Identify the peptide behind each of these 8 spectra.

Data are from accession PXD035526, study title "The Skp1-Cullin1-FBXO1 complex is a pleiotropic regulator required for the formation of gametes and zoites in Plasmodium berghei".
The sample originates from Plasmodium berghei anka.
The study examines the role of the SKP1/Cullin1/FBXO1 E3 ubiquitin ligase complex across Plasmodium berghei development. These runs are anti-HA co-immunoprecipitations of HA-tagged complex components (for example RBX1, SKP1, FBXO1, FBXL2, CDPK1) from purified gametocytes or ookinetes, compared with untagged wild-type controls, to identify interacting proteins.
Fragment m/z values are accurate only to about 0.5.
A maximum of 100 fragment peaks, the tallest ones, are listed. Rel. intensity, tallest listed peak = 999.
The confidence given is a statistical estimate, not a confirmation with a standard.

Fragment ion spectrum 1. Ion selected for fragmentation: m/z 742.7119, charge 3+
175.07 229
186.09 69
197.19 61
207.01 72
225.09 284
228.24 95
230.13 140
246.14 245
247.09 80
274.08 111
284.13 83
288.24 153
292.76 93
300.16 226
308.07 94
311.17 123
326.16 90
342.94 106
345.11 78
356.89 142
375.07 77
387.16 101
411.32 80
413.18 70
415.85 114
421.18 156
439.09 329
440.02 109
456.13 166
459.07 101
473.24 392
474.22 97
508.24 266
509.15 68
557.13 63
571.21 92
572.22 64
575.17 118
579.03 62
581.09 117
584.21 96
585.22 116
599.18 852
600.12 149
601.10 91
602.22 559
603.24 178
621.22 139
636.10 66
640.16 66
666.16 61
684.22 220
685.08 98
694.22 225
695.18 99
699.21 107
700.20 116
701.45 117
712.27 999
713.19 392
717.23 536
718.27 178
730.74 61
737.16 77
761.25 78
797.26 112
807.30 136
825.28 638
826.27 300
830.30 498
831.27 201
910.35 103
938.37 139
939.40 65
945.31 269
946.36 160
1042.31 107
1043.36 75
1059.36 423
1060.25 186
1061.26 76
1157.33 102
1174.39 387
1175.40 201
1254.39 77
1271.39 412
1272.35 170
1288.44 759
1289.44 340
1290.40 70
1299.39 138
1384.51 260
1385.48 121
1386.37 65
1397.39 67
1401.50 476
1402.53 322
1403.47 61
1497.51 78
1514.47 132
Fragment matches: 175.07 (y1 +R), 473.24 (y4 +GKI), 602.22 (y5 +E), 717.23 (y6 +D), 830.30 (y7 +L), 945.31 (y8 +D), 1059.36 (y9 +N), 1174.39 (y10 +D), 1288.44 (y11 +N), 1401.50 (y12 +L), 701.45 (y12(2+)), 225.09 (b2 +HS), 439.09 (b4 +TI), 599.18 (b5 +C(cam)), 300.16 (b5(2+)), 712.27 (b6 +I), 825.28 (b7 +I), 413.18 (b7(2+)), 938.37 (b8 +L), 456.13 (y4-NH3), 585.22 (y5-NH3), 700.20 (y6-NH3), 1384.51 (y12-NH3), 207.01 (b2-H2O), 308.07 (b3-H2O), 581.09 (b5-H2O), 694.22 (b6-H2O), 807.30 (b7-H2O), 575.17 (b10-H2O(2+)), 684.22 (a6), 797.26 (a7), 910.35 (a8), 584.21 (b10(2+) or y5-H2O), 699.21 (y6-H2O or b12(2+)), 440.02 (b4 M+1), 474.22 (y4 M+1), 600.12 (b5 M+1), 603.24 (y5 M+1), 695.18 (b6-H2O M+1), 713.19 (b6 M+1), 718.27 (y6 M+1), 826.27 (b7 M+1), 831.27 (y7 M+1), 939.40 (b8 M+1), 946.36 (y8 M+1), 1060.25 (y9 M+1), 1175.40 (y10 M+1), 1289.44 (y11 M+1), 1385.48 (y12-NH3 M+1), 1402.53 (y12 M+1)
Peptide candidates: {"HSTIC(cam)IILNDNDLDEGKIR": "99%"}
Backbone bonds with an ion: 14 of 18

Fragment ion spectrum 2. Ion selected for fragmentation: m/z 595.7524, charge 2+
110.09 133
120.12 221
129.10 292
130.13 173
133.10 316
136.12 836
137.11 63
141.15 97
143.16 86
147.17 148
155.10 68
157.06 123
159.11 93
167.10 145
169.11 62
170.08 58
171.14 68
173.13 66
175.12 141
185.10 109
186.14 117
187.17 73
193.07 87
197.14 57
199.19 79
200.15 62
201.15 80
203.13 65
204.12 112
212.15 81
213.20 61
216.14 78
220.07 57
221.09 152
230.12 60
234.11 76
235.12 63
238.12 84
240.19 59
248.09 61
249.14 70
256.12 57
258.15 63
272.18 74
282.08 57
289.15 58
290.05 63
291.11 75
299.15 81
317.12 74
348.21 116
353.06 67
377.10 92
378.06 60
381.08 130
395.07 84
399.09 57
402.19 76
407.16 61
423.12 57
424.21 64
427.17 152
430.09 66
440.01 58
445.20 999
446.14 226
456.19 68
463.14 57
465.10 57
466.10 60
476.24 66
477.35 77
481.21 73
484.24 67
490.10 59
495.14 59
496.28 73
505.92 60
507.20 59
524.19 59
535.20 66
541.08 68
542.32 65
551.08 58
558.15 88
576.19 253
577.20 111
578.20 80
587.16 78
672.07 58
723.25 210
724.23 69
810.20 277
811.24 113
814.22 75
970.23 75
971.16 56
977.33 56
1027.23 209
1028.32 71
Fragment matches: 147.17 (y1 +K), 234.11 (y2 +S), 291.11 (y3 +G), 348.21 (y4 +G), 445.20 (y5 +P), 576.19 (y6 +M), 723.25 (y7 +F), 810.20 (y8 +S), 1027.23 (y10 +GC(cam)), 221.09 (b2 +YG), 381.08 (b3 +C(cam)), 129.10 (y1-H2O), 216.14 (y2-H2O), 427.17 (y5-H2O), 558.15 (y6-H2O), 203.13 (b2-H2O), 193.07 (a2), 353.06 (a3), 120.12 (imm(F)), 446.14 (y5 M+1), 577.20 (y6 M+1), 724.23 (y7 M+1), 811.24 (y8 M+1), 1028.32 (y10 M+1)
Peptide candidates: {"YGC(cam)SFMPGGSK": "99%"}
Backbone bonds with an ion: 10 of 10

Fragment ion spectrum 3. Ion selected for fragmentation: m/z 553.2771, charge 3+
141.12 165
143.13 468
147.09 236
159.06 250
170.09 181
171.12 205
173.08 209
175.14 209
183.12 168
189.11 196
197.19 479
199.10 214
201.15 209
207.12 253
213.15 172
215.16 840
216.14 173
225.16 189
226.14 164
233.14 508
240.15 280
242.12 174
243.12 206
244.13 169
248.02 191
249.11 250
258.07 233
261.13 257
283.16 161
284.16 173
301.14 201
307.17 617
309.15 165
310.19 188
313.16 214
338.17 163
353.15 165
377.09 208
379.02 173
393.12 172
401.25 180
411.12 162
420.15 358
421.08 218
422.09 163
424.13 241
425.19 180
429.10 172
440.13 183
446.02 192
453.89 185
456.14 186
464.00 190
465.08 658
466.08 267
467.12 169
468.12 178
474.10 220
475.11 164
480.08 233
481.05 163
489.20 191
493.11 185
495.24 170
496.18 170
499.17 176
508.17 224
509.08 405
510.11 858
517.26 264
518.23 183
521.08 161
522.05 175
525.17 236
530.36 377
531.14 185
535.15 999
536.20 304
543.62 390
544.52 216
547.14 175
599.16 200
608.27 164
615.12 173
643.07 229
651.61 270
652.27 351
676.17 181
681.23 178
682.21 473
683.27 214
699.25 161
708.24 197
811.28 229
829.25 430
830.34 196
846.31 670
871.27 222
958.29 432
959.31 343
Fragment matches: 147.09 (y1 +K), 307.17 (y2 +C(cam)), 420.15 (y3 +I), 535.15 (y4 +D), 682.21 (y5 +F), 829.25 (y6 +F), 958.29 (y7 +E), 543.62 (y8(2+) +K), 608.27 (y9(2+) +E), 652.27 (y10(2+) +S), 708.24 (y11(2+) +L), 243.12 (b2 +EI), 215.16 (a2), 811.28 (b7-H2O or y6-H2O), 536.20 (y4 M+1), 683.27 (y5 M+1), 830.34 (y6 M+1)
Peptide candidates: {"EILSEKEFFDIC(cam)K": "99%"}
Backbone bonds with an ion: 11 of 12

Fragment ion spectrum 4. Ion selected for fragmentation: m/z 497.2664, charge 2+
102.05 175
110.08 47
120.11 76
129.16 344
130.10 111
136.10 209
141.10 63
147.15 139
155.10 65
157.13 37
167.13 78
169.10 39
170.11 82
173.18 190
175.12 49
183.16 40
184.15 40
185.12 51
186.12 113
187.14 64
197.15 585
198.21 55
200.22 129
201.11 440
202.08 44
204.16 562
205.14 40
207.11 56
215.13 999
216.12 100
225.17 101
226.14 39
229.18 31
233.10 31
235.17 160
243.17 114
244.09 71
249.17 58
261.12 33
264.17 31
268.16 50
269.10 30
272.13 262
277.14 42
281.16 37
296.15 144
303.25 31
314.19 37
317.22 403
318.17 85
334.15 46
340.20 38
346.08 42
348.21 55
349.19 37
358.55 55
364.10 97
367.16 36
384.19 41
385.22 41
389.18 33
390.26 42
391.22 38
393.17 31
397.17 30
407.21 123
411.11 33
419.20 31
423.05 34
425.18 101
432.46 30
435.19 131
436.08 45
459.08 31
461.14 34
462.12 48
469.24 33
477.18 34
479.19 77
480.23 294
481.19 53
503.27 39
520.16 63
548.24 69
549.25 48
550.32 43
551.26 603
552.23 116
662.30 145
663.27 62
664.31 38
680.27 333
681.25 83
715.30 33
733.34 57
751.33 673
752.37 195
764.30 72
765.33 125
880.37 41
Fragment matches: 147.15 (y1 +K), 204.16 (y2 +G), 317.22 (y3 +L), 551.26 (y5 +SF), 680.27 (y6 +Q(deam)), 751.33 (y7 +A), 243.17 (b2 +EI), 314.19 (b3 +A), 129.16 (y1-H2O), 186.12 (y2-H2O), 662.30 (y6-H2O), 225.17 (b2-H2O), 296.15 (b3-H2O), 425.18 (b4-H2O), 102.05 (a1), 215.13 (a2), 120.11 (imm(F)), 552.23 (y5 M+1), 681.25 (y6 M+1), 752.37 (y7 M+1)
Peptide candidates: {"EIAQ(deam)SFLGK": "99%"}
Backbone bonds with an ion: 6 of 8
From protein: Endoplasmic reticulum chaperone BIP (BIP, A0A509AJG0)
Position in protein: 153-161

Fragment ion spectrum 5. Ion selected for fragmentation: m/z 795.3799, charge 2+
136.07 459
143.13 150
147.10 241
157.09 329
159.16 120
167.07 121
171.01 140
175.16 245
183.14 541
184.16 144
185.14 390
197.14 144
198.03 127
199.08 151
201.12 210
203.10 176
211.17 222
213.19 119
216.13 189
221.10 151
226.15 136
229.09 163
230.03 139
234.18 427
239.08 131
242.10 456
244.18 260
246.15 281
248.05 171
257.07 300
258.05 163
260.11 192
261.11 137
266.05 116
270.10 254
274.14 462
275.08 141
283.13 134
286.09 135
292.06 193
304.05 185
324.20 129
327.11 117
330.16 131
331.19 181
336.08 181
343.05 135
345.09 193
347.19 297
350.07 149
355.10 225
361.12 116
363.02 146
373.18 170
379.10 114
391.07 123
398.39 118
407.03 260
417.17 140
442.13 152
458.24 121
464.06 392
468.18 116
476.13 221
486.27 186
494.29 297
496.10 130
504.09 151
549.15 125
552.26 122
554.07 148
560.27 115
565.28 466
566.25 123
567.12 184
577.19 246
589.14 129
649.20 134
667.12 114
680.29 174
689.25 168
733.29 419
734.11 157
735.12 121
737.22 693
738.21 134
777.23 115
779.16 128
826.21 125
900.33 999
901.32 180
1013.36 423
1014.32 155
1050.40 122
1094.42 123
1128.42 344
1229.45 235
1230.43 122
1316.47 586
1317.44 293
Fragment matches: 147.10 (y1 +K), 234.18 (y2 +S), 347.19 (y3 +L), 494.29 (y4 +F), 565.28 (y5 +A), 680.29 (y6 +D), 737.22 (y7 +G), 900.33 (y8 +Y), 1013.36 (y9 +I), 1128.42 (y10 +D), 1229.45 (y11 +T), 1316.47 (y12 +S), 274.14 (b2 +IC(cam)), 361.12 (b3 +S), 577.19 (b5 +TD), 216.13 (y2-H2O), 330.16 (y3-NH3), 343.05 (b3-H2O), 246.15 (a2), 549.15 (a5), 136.07 (imm(Y)), 566.25 (y5 M+1), 738.21 (y7 M+1), 901.32 (y8 M+1), 1014.32 (y9 M+1), 1230.43 (y11 M+1), 1317.44 (y12 M+1)
Peptide candidates: {"IC(cam)STDIYGDAFLSK": "99%"}
Backbone bonds with an ion: 12 of 13

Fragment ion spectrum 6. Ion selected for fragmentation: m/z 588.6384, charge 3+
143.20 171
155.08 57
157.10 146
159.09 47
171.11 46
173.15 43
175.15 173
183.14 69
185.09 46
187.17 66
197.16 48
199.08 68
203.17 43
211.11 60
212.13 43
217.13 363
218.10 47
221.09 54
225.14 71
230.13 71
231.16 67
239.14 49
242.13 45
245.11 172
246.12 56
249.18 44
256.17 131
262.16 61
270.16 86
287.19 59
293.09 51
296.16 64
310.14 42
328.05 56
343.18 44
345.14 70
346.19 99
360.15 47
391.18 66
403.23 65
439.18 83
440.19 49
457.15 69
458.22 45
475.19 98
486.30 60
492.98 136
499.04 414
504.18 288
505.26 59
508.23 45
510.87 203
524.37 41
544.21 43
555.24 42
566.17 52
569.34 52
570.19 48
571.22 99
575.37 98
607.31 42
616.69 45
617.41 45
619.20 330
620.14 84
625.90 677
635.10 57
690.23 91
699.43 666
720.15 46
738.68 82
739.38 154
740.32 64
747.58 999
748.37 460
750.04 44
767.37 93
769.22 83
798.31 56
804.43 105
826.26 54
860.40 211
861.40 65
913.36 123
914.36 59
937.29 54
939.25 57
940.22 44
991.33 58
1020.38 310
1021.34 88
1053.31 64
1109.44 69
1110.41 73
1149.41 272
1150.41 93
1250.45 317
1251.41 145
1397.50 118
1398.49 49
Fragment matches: 175.15 (y1 +R), 403.23 (y3 +VE), 504.18 (y4 +T), 619.20 (y5 +D), 860.40 (y7 +LK), 1020.38 (y8 +C(cam)), 510.87 (y8(2+)), 1149.41 (y9 +E), 575.37 (y9(2+)), 1250.45 (y10 +T), 625.90 (y10(2+)), 1397.50 (y11 +F), 699.43 (y11(2+)), 499.04 (y12(3+) +P), 804.43 (y13(2+) +L), 157.10 (b2 +GV), 270.16 (b3 +L), 690.23 (y11-H2O(2+)), 738.68 (y12-H2O(2+)), 242.13 (a3), 747.58 (y12(2+) or y6), 505.26 (y4 M+1), 620.14 (y5 M+1), 861.40 (y7 M+1), 1021.34 (y8 M+1), 1150.41 (y9 M+1), 1251.41 (y10 M+1), 1398.49 (y11 M+1)
Peptide candidates: {"GVLPFTEC(cam)LKDTVER": "99%"}
Backbone bonds with an ion: 11 of 14

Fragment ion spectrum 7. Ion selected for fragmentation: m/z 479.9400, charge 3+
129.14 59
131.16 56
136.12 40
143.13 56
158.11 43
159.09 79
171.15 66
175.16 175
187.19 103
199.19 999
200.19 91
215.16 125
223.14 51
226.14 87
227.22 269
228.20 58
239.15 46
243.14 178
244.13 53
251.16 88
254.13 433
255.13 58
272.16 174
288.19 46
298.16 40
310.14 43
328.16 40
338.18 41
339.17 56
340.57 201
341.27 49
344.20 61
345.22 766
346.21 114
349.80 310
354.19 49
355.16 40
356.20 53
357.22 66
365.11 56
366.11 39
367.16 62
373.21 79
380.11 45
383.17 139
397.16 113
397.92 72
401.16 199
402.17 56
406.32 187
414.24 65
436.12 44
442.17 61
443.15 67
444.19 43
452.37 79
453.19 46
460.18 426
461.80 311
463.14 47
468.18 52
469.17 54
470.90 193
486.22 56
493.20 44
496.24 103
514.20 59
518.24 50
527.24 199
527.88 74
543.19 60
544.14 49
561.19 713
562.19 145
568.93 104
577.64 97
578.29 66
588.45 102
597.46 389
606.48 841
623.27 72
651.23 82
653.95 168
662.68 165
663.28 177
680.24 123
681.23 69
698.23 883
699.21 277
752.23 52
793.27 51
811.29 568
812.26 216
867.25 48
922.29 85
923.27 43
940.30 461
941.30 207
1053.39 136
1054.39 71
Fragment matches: 175.16 (y1 +R), 288.19 (y2 +L), 345.22 (y3 +G), 460.18 (y4 +N(deam)), 561.19 (y5 +T), 698.23 (y6 +H), 349.80 (y6(2+)), 811.29 (y7 +L), 406.32 (y7(2+)), 940.30 (y8 +E), 470.90 (y8(2+)), 1053.39 (y9 +L), 527.24 (y9(2+)), 577.64 (y10(2+) +T), 606.48 (y11(2+) +G), 663.28 (y12(2+) +L), 227.22 (b2 +IL), 543.19 (y5-H2O), 340.57 (y6-H2O(2+)), 397.16 (y7-H2O(2+)), 568.93 (y10-H2O(2+)), 653.95 (y12-H2O(2+)), 367.16 (b4-H2O), 199.19 (a2), 562.19 (y5 M+1), 699.21 (y6 M+1), 812.26 (y7 M+1), 941.30 (y8 M+1), 1054.39 (y9 M+1)
Peptide candidates: {"ILGTLELHTN(deam)GLR": "99%"}
Backbone bonds with an ion: 12 of 12

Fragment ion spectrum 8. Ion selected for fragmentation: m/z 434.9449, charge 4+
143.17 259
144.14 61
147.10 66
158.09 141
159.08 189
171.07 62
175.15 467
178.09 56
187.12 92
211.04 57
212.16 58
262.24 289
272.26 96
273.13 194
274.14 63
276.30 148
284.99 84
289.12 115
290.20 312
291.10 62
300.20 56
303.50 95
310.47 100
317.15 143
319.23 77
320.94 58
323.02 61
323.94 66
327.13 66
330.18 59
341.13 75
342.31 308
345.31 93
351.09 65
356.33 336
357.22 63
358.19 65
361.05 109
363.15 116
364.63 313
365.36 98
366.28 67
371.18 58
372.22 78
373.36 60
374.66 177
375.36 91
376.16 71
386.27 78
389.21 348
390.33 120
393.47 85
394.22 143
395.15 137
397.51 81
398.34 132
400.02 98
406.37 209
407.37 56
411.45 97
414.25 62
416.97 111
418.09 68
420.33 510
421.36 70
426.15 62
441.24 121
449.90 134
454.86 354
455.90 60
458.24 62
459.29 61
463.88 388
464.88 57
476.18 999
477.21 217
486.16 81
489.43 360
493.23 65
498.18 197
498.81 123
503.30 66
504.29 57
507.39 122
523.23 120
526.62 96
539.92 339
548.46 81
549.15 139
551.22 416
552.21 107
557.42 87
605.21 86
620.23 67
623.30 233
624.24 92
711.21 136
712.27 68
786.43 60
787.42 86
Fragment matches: 175.15 (y1 +R), 290.20 (y2 +D), 389.21 (y3 +V), 476.18 (y4 +S), 623.30 (y5 +F), 406.37 (y7(2+) +ST), 449.90 (y8(2+) +S), 317.15 (b2 +RC(cam)), 159.08 (b2(2+)), 414.25 (b3 +P), 551.22 (b4 +H), 276.30 (b4(2+)), 356.33 (b5(2+) +C(cam)), 420.33 (b6(2+) +Q), 463.88 (b7(2+) +S), 507.39 (b8(2+) +S), 158.09 (y1-NH3), 273.13 (y2-NH3), 371.18 (y3-H2O), 458.24 (y4-H2O), 454.86 (b7-H2O(2+)), 289.12 (a2), 386.27 (a3), 523.23 (a4), 711.21 (b5 or y12(2+)), 390.33 (y3 M+1), 477.21 (y4 M+1), 552.21 (b4 M+1), 624.24 (y5 M+1)
Peptide candidates: {"RC(cam)PHC(cam)QSSTFSVDR": "99%"}
Backbone bonds with an ion: 12 of 13